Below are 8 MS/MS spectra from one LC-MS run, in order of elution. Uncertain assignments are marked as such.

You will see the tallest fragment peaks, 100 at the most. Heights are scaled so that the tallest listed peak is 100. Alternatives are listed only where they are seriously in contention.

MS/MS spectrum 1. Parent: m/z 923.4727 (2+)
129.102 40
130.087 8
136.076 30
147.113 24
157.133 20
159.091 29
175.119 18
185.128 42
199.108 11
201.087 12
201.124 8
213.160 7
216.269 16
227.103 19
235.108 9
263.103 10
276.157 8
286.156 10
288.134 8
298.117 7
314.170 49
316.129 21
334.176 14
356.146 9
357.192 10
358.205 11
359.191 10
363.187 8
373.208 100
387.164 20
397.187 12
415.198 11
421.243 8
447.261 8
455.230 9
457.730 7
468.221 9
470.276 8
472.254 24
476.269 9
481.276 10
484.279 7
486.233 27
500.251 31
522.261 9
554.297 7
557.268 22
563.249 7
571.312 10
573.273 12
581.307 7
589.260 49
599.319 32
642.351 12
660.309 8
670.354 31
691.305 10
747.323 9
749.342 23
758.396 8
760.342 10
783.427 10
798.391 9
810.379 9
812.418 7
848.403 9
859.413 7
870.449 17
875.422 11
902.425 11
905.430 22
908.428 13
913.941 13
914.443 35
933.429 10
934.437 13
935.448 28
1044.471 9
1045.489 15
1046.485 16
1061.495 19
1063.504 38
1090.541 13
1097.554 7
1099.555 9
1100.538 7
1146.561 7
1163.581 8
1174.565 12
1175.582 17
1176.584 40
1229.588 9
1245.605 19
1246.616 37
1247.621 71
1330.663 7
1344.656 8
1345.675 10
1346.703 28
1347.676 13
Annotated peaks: 147.11 = y1, 276.16 = y2, 373.21 = y3, 749.34 = y6, 848.40 = y7, 935.45 = y8, 468.22 = y8²⁺, 1063.50 = y9, 1176.58 = y10, 1247.62 = y11, 1346.70 = y12, 185.13 = b2, 314.17 = b3, 500.25 = b4, 599.32 = b5, 670.35 = b6, 783.43 = b7, 129.10 = y1-H2O, 130.09 = y1-NH3, 573.27 = y4-H2O, 1045.49 = y9-H2O, 1046.49 = y9-NH3, 581.31 = b5-H2O, 157.13 = a2, 472.25 = a4, 199.11 = PE-CO internal, 201.09 = AE internal, 227.10 = PE internal, 286.16 = WV internal, 288.13 = EW-CO internal, 298.12 = EW-H2O internal, 316.13 = EW internal, 357.19 = WVA internal, 387.16 = AEW internal, 397.19 = EWV-H2O internal, 415.20 = EWV internal, 470.28 = WVAI internal, 486.23 = AEWV internal, 159.09 = Imm-W
Top hit: LAEWVAIQSVSAW[Dioxidation]PEK
Posterior probability: 0.85
Molecular formula: C85H128N20O26
Organism: Mus musculus

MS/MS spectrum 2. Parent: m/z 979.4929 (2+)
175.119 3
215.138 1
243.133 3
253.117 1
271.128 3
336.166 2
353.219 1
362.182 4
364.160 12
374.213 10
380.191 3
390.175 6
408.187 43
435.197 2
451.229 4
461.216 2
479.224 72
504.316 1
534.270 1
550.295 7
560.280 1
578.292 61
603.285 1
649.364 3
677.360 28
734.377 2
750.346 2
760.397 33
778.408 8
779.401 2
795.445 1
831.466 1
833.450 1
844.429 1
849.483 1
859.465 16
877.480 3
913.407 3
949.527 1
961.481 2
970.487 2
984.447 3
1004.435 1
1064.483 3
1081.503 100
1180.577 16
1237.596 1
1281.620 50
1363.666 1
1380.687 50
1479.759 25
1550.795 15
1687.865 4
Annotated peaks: 175.12 = y1, 560.28 = y6, 1281.62 = y13, 1380.69 = y14, 1479.76 = y15, 479.22 = b4, 578.29 = b5, 677.36 = b6, 1363.67 = y14-NH3, 461.22 = b4-H2O, 970.49 = precursor-H2O²⁺
Top hit: MSIFVVGINPE[Carbamidomethyl]GPAAADGR
Posterior probability: 0.25
Alternative assignments: MSIFVVGINPEGPAAAD[Carbamidomethyl]GR (confidence 0.10)

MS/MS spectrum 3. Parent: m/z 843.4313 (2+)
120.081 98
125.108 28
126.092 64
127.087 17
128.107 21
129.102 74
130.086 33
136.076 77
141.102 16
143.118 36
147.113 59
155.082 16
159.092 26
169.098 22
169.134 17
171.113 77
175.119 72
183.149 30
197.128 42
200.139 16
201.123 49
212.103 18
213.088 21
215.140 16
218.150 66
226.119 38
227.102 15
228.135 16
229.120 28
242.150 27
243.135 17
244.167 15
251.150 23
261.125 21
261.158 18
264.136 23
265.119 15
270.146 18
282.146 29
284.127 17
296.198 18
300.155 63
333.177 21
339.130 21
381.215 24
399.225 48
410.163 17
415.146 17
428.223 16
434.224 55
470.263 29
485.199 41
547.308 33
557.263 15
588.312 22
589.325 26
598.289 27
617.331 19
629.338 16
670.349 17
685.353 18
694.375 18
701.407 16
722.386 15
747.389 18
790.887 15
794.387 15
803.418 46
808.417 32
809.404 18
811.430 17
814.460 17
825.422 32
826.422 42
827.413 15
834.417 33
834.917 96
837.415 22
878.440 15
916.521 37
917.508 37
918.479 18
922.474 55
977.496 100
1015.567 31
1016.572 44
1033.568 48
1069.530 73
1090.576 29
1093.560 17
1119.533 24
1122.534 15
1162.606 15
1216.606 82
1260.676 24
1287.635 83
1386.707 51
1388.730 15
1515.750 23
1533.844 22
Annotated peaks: 147.11 = y1, 218.15 = y2, 333.18 = y3, 434.22 = y4, 547.31 = y5, 694.38 = y6, 808.42 = y7, 1069.53 = y9, 1216.61 = y10, 1287.64 = y11, 1386.71 = y12, 1515.75 = y13, 171.11 = b1, 300.16 = b2, 399.23 = b3, 470.26 = b4, 617.33 = b5, 878.44 = b7, 129.10 = y1-H2O, 130.09 = y1-NH3, 200.14 = y2-H2O, 201.12 = y2-NH3, 282.15 = b2-H2O, 381.22 = b3-H2O, 1122.53 = b9-NH3, 143.12 = a1, 834.92 = precursor-NH3²⁺, 197.13 = LT-H2O internal, 215.14 = LT internal, 229.12 = EV internal, 261.16 = FL internal, 120.08 = Imm-F
Top hit: [Acetyl]-KEVAFFNNFLTDAK
Posterior probability: 0.90
Molecular formula: C79H116N18O23
Organism: Mus musculus

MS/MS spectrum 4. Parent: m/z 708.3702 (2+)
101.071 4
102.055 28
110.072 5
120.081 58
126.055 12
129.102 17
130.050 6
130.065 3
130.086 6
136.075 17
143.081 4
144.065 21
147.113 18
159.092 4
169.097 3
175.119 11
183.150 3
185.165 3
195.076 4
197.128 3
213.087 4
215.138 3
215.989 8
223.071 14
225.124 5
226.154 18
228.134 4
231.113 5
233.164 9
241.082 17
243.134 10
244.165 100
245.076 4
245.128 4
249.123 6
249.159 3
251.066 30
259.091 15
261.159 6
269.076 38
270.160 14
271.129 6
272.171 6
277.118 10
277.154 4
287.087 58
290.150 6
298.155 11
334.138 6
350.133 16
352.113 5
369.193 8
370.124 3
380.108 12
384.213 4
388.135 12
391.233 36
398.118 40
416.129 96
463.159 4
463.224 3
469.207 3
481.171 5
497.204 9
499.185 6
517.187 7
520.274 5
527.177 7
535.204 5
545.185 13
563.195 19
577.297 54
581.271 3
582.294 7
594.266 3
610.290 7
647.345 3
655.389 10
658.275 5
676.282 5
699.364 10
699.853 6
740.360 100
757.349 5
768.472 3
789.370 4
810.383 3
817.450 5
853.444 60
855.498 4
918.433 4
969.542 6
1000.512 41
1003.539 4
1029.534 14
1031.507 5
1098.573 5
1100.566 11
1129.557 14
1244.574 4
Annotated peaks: none made
Top hit: no confident match

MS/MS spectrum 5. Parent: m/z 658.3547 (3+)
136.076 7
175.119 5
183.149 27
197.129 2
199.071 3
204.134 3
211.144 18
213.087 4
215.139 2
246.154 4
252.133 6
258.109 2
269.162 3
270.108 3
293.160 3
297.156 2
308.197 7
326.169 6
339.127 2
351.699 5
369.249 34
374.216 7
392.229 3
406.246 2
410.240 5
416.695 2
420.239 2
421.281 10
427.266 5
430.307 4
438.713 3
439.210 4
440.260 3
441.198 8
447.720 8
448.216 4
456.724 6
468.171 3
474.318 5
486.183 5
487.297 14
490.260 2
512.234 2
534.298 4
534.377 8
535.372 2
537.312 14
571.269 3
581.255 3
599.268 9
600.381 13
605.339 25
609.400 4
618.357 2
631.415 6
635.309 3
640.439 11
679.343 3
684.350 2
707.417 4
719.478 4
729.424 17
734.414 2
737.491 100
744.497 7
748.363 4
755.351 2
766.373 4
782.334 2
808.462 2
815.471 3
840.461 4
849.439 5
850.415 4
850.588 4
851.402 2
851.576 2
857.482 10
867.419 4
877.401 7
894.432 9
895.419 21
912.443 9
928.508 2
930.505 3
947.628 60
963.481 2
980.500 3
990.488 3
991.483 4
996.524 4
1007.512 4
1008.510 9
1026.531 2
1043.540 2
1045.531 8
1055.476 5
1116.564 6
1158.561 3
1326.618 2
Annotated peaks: 175.12 = y1, 246.15 = y2, 374.22 = y3, 487.30 = y4, 600.38 = y5, 729.42 = y6, 857.48 = y7, 928.51 = y8, 1043.54 = y9, 1158.56 = y10, 293.16 = b2, 406.25 = b3, 534.30 = b4, 605.34 = b5, 351.70 = b6²⁺, 815.47 = b7, 930.51 = b8, 1045.53 = b9, 1116.56 = b10, 840.46 = y7-NH3, 420.24 = y7-H2O²⁺, 1026.53 = y9-NH3, 571.27 = y10-NH3²⁺, 297.16 = QAP internal, 326.17 = PLD internal, 410.24 = LQAP internal, 441.20 = PLDD internal, 512.23 = PLDDA internal
Top hit: [Acetyl]-HLLQAPLDDAQEILQAR
Posterior probability: 0.80

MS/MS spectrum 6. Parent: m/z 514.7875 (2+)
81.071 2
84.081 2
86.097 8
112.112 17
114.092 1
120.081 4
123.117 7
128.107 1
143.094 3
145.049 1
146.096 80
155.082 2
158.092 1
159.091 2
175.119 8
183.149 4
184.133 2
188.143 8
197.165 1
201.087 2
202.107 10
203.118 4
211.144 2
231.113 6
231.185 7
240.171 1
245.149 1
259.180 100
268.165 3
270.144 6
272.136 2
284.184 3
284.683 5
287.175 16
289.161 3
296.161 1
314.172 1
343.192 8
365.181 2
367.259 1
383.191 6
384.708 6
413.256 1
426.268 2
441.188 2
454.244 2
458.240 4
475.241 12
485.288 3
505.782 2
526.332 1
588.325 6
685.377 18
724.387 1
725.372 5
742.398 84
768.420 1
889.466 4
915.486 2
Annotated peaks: 175.12 = y1, 289.16 = y2, 475.24 = y3, 588.33 = y4, 685.38 = y5, 343.19 = y5²⁺, 742.40 = y6, 889.47 = y7, 287.18 = b2, 158.09 = y1-NH3, 272.14 = y2-NH3, 725.37 = y6-NH3, 112.11 = a1, 259.18 = a2, 505.78 = precursor-H2O²⁺, 155.08 = GP internal, 183.15 = PI-CO internal, 211.14 = PI internal, 268.17 = GPI internal, 454.24 = GPIW internal, 86.10 = Imm-L/I, 120.08 = Imm-F, 159.09 = Imm-W
Top hit: [Delta:H(2)C(2)]-IFGPIWNR
Posterior probability: 0.60

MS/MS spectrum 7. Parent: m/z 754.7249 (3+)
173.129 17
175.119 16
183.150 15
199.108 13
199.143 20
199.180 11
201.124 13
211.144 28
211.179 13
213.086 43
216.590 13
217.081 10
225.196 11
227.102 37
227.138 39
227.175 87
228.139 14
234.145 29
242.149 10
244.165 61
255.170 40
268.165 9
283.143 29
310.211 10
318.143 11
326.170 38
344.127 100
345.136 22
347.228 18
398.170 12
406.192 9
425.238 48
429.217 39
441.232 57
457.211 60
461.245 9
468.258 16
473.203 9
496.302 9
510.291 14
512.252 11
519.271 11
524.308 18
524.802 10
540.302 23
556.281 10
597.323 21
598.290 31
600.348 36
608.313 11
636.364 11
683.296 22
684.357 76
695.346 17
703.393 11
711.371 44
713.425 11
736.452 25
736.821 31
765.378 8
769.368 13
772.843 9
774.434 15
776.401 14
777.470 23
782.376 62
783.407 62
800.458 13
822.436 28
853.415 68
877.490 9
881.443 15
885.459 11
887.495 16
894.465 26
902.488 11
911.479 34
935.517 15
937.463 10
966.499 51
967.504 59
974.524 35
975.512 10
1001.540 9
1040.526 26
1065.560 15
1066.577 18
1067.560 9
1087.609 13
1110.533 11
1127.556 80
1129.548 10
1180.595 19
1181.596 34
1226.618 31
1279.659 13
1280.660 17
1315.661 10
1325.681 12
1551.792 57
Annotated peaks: 234.15 = y2, 347.23 = y3, 510.29 = y4, 597.32 = y5, 684.36 = y6, 911.48 = y8, 1040.53 = y9, 1127.56 = y10, 1226.62 = y11, 1325.68 = y12, 1551.79 = y14, 776.40 = y14²⁺, 255.17 = b2, 598.29 = b5, 711.37 = b6, 937.46 = b8, 894.47 = y8-NH3, 512.25 = y9-NH3²⁺, 1110.53 = y10-NH3, 227.18 = a2, 326.17 = PEV internal, 344.13 = PDM internal, 425.24 = PEVV internal, 457.21 = PDMI internal
Top hit: [Acetyl]-LVPDMIPEVVSEQVSSYLSK
Posterior probability: 0.70

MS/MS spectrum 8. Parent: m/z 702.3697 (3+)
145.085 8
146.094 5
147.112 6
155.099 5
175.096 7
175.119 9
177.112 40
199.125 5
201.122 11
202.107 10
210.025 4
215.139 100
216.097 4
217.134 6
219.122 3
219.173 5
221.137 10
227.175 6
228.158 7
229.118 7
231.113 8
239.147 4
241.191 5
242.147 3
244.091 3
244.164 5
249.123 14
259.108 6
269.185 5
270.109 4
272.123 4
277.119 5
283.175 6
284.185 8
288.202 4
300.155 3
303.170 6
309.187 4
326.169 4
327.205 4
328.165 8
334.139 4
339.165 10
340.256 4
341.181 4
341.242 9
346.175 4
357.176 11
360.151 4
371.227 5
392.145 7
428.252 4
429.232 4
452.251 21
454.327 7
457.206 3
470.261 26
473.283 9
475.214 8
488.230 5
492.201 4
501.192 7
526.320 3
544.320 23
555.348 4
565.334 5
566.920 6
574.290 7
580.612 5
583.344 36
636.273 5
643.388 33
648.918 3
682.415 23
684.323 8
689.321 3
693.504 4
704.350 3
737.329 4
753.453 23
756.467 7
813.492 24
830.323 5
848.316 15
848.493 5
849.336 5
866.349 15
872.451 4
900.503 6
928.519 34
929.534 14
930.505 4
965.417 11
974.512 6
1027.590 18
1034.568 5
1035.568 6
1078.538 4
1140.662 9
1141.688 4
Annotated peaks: 175.12 = y1, 288.20 = y2, 473.28 = y4, 544.32 = y5, 643.39 = y6, 756.47 = y7, 813.49 = y8, 928.52 = y9, 1027.59 = y10, 1140.66 = y11, 277.12 = b2, 392.15 = b3, 636.27 = b5, 866.35 = b7, 965.42 = b8, 259.11 = b2-H2O, 249.12 = a2, 272.12 = VDG internal, 328.17 = PFT-H2O internal, 346.18 = PFT internal, 475.21 = PFTE internal, 574.29 = PFTEV internal
Top hit: [Acetyl]-SFDPFTEVIVDGIVANALR
Posterior probability: 0.90
Molecular formula: C96H149N23O30
Organism: Mus musculus

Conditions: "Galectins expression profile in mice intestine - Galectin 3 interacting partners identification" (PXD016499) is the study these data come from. Taxon: Mus musculus. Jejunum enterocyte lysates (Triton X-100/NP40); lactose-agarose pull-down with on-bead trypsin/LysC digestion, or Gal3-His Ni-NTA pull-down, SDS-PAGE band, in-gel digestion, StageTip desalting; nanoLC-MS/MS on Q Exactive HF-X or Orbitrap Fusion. Conditions of this sample: strain: C57BL/6; material: jejunum enterocytes. Enzyme: trypsin. Fragmentation used: HCD.